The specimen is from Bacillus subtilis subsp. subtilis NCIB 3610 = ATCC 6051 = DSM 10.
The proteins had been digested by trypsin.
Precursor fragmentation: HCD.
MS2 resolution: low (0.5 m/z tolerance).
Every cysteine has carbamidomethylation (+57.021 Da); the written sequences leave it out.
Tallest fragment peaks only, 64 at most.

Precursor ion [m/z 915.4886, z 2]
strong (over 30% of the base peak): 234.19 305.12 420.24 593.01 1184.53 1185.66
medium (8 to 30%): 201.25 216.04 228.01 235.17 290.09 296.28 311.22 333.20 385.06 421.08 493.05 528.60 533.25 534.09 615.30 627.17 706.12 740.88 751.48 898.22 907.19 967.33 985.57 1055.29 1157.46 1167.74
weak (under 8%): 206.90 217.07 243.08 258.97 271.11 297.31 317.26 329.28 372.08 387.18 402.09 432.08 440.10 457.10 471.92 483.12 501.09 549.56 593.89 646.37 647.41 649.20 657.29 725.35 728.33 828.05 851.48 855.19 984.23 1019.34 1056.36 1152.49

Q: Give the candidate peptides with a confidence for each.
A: EAQQIREEAEIISVSK - very strong

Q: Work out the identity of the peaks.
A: y_2+ = 234.19, b_10++ = 593.01, y_4+ = 420.24, b_10+ = 1184.53, y_3+ = 333.20, y_5+ = 533.25, y_4+ 13C = 421.08, y_2-H2O+ = 216.04, y_13++ = 751.48, b_12++ = 706.12, b_3-H2O+ = 311.22, b_2+ = 201.25, b_3+ = 329.28, b_4-NH3+ = 440.10, y_6+ = 646.37, b_4+ = 457.10